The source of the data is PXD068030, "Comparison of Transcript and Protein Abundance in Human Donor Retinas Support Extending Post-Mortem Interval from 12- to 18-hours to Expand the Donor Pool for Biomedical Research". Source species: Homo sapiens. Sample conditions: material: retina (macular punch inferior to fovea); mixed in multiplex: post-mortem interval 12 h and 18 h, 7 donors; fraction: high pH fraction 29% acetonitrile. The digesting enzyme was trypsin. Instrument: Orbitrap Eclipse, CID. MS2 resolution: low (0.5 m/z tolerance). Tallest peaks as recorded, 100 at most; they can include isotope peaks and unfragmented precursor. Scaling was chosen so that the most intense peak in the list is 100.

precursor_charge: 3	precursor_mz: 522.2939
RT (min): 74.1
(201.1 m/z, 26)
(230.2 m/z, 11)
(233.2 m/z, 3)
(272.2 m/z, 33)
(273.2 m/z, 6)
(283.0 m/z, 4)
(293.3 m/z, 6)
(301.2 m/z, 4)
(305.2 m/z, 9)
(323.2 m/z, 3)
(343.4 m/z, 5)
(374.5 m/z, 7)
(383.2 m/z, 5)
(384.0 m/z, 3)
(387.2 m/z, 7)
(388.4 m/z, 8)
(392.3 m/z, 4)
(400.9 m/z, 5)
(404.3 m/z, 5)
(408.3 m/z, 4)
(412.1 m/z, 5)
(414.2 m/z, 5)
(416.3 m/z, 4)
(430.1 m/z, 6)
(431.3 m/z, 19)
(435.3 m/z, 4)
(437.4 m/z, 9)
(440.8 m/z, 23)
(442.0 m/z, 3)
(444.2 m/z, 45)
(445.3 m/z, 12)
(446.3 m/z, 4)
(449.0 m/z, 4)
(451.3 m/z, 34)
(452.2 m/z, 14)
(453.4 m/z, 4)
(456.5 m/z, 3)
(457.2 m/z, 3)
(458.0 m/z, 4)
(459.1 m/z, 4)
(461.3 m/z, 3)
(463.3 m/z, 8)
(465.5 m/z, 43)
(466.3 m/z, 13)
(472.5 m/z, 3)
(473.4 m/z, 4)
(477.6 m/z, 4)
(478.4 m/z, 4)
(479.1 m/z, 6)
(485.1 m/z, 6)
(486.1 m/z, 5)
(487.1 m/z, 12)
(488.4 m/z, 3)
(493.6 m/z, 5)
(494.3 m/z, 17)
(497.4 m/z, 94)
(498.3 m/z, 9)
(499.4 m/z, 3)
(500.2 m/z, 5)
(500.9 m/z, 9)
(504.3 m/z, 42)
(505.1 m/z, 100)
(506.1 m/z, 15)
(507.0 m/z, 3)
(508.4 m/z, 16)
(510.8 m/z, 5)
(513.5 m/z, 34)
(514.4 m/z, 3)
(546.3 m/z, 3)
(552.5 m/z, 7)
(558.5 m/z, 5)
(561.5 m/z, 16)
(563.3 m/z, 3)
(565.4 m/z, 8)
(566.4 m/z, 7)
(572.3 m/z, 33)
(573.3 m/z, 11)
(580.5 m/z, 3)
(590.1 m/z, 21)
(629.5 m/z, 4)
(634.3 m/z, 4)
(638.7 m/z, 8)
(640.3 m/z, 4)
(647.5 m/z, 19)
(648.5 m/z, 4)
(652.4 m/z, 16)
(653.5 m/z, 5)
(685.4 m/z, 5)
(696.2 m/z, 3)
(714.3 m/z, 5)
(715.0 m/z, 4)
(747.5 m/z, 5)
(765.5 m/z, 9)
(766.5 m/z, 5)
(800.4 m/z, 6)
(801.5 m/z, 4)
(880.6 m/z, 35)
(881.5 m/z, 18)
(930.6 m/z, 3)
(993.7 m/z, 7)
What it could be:
* [TMTpro]-FLSLDLQGDPR - 99%
PTMs: a TMTpro tag on the N-terminus; Chemical formula: C64[13C]7H114N16[15N]2O21; Calculated mass: 1563.8581 Da; Backbone bonds with an ion: 8 of 10; Source protein: Liver carboxylesterase 1 (CES1, P23141); Location: 303-313; Neutral mass: 1563.860 Da; Residues whose order the peaks leave open: F1-L2, P10-R11
Annotated peaks: [(272.2, "y2"), (387.2, "y3"), (444.2, "y4"), (572.3, "y5"), (685.4, "y6"), (800.4, "y7"), (500.9, "y9++"), (565.4, "b2"), (652.4, "b3"), (765.5, "b4"), (880.6, "b5"), (440.8, "b5++"), (993.7, "b6"), (497.4, "b6++"), (561.5, "b7++"), (590.1, "b8++"), (647.5, "b9++"), (747.5, "b4-H2O"), (445.3, "y4 isotope"), (573.3, "y5 isotope"), (653.5, "b3 isotope"), (766.5, "b4 isotope"), (801.5, "y7 isotope"), (881.5, "b5 isotope")]